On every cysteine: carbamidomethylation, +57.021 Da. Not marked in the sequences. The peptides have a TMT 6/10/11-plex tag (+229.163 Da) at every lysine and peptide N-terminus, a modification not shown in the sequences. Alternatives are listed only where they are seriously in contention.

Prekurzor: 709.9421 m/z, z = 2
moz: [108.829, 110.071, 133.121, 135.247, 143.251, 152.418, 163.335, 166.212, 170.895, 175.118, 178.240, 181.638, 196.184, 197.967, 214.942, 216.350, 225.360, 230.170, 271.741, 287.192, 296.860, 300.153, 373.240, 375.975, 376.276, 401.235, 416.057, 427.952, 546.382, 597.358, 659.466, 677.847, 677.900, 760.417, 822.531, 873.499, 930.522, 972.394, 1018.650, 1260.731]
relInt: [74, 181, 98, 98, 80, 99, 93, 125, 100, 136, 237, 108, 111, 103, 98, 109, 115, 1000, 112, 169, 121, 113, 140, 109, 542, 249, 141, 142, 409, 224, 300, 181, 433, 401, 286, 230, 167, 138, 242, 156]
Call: GNPVYLGIK
Est. probability: 99%
Chemical formula: C61[13C]8H113N13[15N]2O16 | Monoisotopic mass: 1417.8699 Da | Error: -0.2 ppm | Bond coverage: 7 of 8 | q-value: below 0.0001 | Source protein: Interleukin-1 (IL36G, A0ABI7W4F0) | Location: 182-190 | Observed mass: 1417.870 Da | Order not fixed by the main ion series: P3-V4
Labelled peaks: 376.276 is y1 +K | 546.382 is y3 +GI | 659.466 is y4 +L | 822.531 is y5 +Y | 1018.650 is y7 +PV | 287.192 is b1 +G | 401.235 is b2 +N | 597.358 is b4 +PV | 760.417 is b5 +Y | 873.499 is b6 +L | 930.522 is b7 +G | 373.240 is a2 | 230.170 is whole tag

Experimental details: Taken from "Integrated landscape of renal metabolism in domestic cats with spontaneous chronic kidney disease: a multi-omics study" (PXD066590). In terms of species, the sample is from Felis catus. Sample conditions: material: kidney medulla. The digest was prepared with trypsin. The experiment used Orbitrap Fusion Lumos as its mass spectrometer.